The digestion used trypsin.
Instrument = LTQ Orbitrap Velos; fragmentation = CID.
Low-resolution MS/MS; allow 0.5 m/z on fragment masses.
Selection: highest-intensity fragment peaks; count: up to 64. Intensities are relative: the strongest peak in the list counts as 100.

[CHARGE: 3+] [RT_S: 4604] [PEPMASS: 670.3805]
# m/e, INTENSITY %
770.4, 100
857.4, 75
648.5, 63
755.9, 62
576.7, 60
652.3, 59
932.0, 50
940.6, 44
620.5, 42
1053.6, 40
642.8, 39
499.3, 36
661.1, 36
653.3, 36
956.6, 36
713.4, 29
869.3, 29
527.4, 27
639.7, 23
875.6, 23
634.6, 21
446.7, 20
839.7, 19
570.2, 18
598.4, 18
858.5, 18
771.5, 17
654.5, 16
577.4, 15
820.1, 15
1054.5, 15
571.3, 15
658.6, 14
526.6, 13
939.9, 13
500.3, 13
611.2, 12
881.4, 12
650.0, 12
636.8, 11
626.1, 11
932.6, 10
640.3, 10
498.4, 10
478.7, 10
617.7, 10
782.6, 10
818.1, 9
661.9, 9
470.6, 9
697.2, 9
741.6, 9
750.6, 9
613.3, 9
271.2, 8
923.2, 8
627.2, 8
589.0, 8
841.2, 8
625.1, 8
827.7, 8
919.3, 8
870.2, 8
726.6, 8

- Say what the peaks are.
  y8 (770.4), y9 (857.4), b16^2+ or y16^2+ (755.9), b12^2+ (576.7), b7-H2O (652.3), b20^2+ (932.0), b10 (940.6), b13^2+ (620.5), b11 (1053.6), y5 (499.3), y10 (956.6), y7 (713.4), b9 or y18^2+ (869.3), b11^2+ (527.4), b19^2+ (875.6), y6 (598.4), y9 M+1 (858.5), y8 M+1 (771.5), y17^2+ (820.1), b11 M+1 (1054.5), y10^2+ (478.7), b10^2+ (470.6), b8 (741.6), y19^2+ (919.3)

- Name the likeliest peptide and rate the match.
    TAVVEGLAQAIVSGDVPAAIK: high, 99%

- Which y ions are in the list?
  y5, y6, y7, y8, y9, y10, y17 and y19.

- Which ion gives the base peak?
  Peak m/z 770.4 -> y8: the last 8 residues (GDVPAAIK), charge 1+.

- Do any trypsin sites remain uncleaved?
  No missed sites.